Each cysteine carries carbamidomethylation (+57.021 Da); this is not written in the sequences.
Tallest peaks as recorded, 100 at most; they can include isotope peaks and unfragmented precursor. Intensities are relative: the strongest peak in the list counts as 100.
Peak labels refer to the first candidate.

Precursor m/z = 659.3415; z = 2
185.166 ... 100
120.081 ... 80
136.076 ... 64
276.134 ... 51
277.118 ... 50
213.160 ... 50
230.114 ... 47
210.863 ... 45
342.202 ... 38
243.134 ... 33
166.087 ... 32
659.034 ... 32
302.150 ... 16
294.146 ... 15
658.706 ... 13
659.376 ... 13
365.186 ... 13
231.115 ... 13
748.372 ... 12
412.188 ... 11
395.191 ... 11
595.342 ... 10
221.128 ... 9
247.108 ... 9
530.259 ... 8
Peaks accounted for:
y1+ +F	166.087
y2+ +Q	294.146
y3+ +T	395.191
b2+ +VL	213.160
b3+ +E	342.202
y2-H2O+	276.134
y2-NH3+	277.118
b6-H2O+	595.342
a2+	185.166
int TQ	230.114
int LE	243.134
int TFY	412.188
immonium F	120.081
immonium Y	136.076
int TQ isotope	231.115
Possible sequences:
* VLEVATFYTQF (confidence 99%)
Modifications: none; Formula: C64H92N12O18; Precursor error: +2.4 ppm; Bond coverage: 5 of 10; Organism: Brucella abortus; Observed mass: 1316.668 Da; Specificity: one end was not made by the enzyme

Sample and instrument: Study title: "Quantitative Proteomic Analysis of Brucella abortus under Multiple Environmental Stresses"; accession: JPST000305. Sample origin: Brucella abortus. Sample details: strain: 104-M; material: cells. The protein sample was treated with trypsin for digestion. The data come from Q Exactive.